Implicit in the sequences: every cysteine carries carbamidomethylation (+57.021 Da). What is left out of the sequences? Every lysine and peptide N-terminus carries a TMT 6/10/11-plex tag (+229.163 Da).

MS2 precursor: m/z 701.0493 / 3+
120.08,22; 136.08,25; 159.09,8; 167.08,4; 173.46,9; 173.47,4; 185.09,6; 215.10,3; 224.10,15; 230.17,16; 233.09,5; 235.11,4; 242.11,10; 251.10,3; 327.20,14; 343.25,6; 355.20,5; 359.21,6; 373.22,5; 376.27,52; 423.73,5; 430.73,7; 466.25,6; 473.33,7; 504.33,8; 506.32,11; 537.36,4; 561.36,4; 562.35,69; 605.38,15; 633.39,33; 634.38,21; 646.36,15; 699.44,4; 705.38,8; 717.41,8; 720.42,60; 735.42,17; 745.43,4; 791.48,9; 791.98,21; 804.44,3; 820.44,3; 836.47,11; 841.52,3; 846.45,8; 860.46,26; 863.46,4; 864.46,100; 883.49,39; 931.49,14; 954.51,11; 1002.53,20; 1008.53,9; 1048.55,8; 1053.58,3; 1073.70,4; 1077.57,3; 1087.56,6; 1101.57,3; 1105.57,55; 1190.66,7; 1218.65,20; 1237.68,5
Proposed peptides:
1) LYQTEPSGIYSAWK (almost certain)
Molecular formula: C93[13C]8H151N19[15N]2O27 | Precursor error: -1.7 ppm | Protein match: Proteasome subunit alpha type (CTHT_0069850, G0SHF6) | Organism: Chaetomium thermophilum | Neutral mass: 2100.126 Da | Order taken from the database: P6-S7
What each peak is: {"y1": 376.27, "y2": 562.35, "y3": 633.39, "y4": 720.42, "y5": 883.49, "y7": 1053.58, "y9": 1237.68, "b1": 343.25, "b2": 506.32, "b3": 634.38, "b4": 735.42, "b5": 864.46, "b7": 1048.55, "b8": 1105.57, "b9": 1218.65, "b4-H2O": 717.41, "b5-H2O": 846.45, "b8-H2O": 1087.56, "a5": 836.47, "a8": 1077.57, "a9": 1190.66, "int. PS-H2O": 167.08, "int. PS": 185.09, "int. PSG-H2O": 224.10, "int. YS-H2O": 233.09, "int. PSG": 242.11, "int. YS": 251.10, "int. PSGI": 355.20, "immonium Y": 136.08, "immonium W": 159.09, "tag ion": 230.17}

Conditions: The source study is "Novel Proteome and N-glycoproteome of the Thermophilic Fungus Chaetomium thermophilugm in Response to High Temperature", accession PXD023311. Biological source: Thermochaetoides thermophila. Recorded for this sample: strain: CGMCC 3.17990; material: mycelium; medium: CCM medium; time: 3 days growth; temperature: 30, 50 and 55 °C mixed in one TMT set; fraction: 16. Enzyme: trypsin. Data were collected with HCD fragmentation on Q Exactive Plus.